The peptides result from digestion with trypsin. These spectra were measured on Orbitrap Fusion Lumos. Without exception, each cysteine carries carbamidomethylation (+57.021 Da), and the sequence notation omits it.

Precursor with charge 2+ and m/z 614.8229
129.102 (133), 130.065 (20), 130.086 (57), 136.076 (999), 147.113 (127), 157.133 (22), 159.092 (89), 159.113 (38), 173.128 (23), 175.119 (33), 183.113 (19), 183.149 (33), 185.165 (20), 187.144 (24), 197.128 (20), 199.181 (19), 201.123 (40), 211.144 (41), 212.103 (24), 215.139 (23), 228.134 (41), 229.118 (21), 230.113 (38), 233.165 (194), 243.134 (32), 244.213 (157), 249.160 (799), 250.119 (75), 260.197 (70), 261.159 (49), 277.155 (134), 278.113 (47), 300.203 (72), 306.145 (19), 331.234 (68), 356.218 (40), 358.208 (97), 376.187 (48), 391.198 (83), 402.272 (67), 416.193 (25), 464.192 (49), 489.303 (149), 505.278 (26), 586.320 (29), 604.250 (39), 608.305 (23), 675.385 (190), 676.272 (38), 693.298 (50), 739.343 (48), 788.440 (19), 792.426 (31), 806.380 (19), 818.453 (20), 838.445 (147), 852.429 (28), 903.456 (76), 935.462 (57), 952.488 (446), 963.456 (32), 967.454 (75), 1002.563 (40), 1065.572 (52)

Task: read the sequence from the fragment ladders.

Precursor record: m/z 614.8229 | charge 2+ | neutral mass 1227.631 Da.

y series, read from the C-terminus, beginning at water plus a proton (19.018):
y1 147.113: +128.095 = K
y2 260.197: +113.084 = L/I
y3 331.234: +71.037 = A
y4 402.272: +71.038 = A
y5 489.303: +87.031 = S
y6 675.385: +186.082 = W
y7 838.445: +163.060 = Y
y8 952.488: +114.043 = N
y9 1065.572: +113.084 = L/I
The gap from the last y ion to the whole peptide (MH+) is 163.07, which corresponds to Y

From a start of one proton (1.007), the b ions read from the N-terminal end:
b2 277.155: +276.148 = possibly L/I + Y (order not shown)
b3 391.198: +114.043 = N

Calculated mass 1227.629 Da; matched peptide YINYWSAALK. The steps do not tell L from I, so the letters chosen there are not shown by the ladders.

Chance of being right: 99%
Peak annotations: 129.102 is y1-18, 130.086 is y1-17, 136.076 is imm. Y, 147.113 is y1, 159.092 is imm. W, 212.103 is internal SAA-18, 228.134 is internal IN, 230.113 is internal SAA, 249.160 is a2, 250.119 is internal NY-28, 260.197 is y2, 277.155 is b2, 278.113 is internal NY, 331.234 is y3, 391.198 is b3, 402.272 is y4, 416.193 is internal WSAA, 464.192 is internal NYW, 489.303 is y5, 675.385 is y6, 838.445 is y7, 935.462 is y8-17, 952.488 is y8, 1065.572 is y9